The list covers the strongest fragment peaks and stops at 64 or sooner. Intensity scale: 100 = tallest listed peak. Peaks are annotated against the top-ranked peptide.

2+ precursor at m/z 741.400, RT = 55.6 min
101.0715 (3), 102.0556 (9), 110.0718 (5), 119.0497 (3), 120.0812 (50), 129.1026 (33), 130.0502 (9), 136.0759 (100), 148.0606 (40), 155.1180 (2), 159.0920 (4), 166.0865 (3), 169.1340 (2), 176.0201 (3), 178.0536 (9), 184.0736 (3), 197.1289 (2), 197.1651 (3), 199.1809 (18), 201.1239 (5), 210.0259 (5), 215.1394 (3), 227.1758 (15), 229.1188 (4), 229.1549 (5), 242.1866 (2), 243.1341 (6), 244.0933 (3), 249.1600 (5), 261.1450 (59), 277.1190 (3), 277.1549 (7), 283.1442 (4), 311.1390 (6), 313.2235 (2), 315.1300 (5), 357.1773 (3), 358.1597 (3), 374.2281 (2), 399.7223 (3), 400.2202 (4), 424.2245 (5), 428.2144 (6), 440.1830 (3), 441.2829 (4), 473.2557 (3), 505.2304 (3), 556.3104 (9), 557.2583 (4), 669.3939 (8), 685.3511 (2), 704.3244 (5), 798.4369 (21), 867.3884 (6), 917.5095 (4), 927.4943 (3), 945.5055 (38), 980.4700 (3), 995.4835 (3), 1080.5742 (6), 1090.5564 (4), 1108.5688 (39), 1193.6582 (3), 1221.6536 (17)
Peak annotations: 102.0556 = imm. E, 120.0812 = imm. F, 130.0502 = y1-H2O, 136.0759 = imm. Y, 148.0606 = y1, 199.1809 = LL-CO internal, 201.1239 = DI-CO internal, 227.1758 = LL internal, 229.1188 = DI internal, 242.1866 = b2, 243.1341 = y2-H2O, 244.0933 = GAD internal, 249.1600 = YL-CO internal, 261.1450 = y2, 277.1190 = EF internal, 277.1549 = YL internal, 283.1442 = FY-CO internal, 311.1390 = FY internal, 313.2235 = b3, 315.1300 = AGAD internal, 357.1773 = GADI internal, 358.1597 = DIE internal, 374.2281 = y3, 399.7223 = b8 2+, 424.2245 = FYL internal, 440.1830 = EFY internal, 441.2829 = b5, 473.2557 = b9 2+, 505.2304 = DIEF internal, 556.3104 = b6, 669.3939 = b7, 798.4369 = b8, 917.5095 = a9, 927.4943 = b9-H2O, 945.5055 = b9, 1080.5742 = a10, 1090.5564 = b10-H2O, 1108.5688 = b10, 1193.6582 = a11, 1221.6536 = b11
Leading candidate: KIAGADIEFYLLE 99%
Formula: C70H108N14O21
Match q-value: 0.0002
Order taken from the database: K1-I2, G4-A5

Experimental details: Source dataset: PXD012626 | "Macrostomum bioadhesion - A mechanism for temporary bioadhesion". The sample originates from Macrostomum lignano. Experimental condition: strain: DV1; material: tail tissue; extract: deglycosylated. Cleavage enzyme: Lys-N. Spectra were acquired by HCD fragmentation; the instrument was Q Exactive.